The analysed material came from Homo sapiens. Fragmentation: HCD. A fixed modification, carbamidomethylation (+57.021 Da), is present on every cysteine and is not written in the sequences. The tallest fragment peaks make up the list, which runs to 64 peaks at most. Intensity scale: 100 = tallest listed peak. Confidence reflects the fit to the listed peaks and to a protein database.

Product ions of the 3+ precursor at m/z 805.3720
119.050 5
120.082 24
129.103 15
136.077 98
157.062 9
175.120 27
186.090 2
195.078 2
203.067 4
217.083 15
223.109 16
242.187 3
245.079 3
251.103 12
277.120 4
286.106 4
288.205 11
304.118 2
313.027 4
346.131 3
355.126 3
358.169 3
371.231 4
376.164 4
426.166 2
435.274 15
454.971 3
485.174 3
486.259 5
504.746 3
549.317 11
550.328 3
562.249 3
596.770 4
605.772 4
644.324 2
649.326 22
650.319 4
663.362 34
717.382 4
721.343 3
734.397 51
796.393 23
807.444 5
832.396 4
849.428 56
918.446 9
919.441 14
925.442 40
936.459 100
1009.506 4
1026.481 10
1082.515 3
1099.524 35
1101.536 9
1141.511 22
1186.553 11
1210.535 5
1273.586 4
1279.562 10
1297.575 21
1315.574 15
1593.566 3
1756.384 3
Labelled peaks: 175.120 is y1 +R; 288.205 is y2 +I; 435.274 is y3 +F; 549.317 is y4 +N; 663.362 is y5 +N; 734.397 is y6 +A; 849.428 is y7 +D; 936.459 is y8 +S; 1099.524 is y9 +Y; 1186.553 is y10 +S; 1273.586 is y11 +S; 242.187 is b2 +KL; 371.231 is b3 +E; 486.259 is b4 +D; 649.326 is b5 +Y; 796.393 is b6 +F; 925.442 is b7 +E; 1026.481 is b8 +T; 1141.511 is b9 +D; 1315.574 is b11 +SS; 832.396 is y7-NH3; 918.446 is y8-H2O; 562.249 is b9-H2O^2+; 1210.535 is b10-H2O; 605.772 is b10-H2O^2+; 1297.575 is b11-H2O; 186.090 is int AN; 203.067 is int DS; 217.083 is int TD; 223.109 is int SY-CO; 245.079 is int ED; 251.103 is int SY; 277.120 is int FE; 286.106 is int TDS-H2O; 304.118 is int TDS; 376.164 is int NNF; 426.166 is int DYF; 120.082 is Imm-F; 136.077 is Imm-Y
Proposed sequence: KLEDYFETDSSYSDANNFIR, 0.99
Calculated monoisotopic mass: 2413.0710 Da | Error: +9.6 ppm | Matched intensity: 86% | Protein: Tyrosine-protein kinase FRK (FRK, P42685)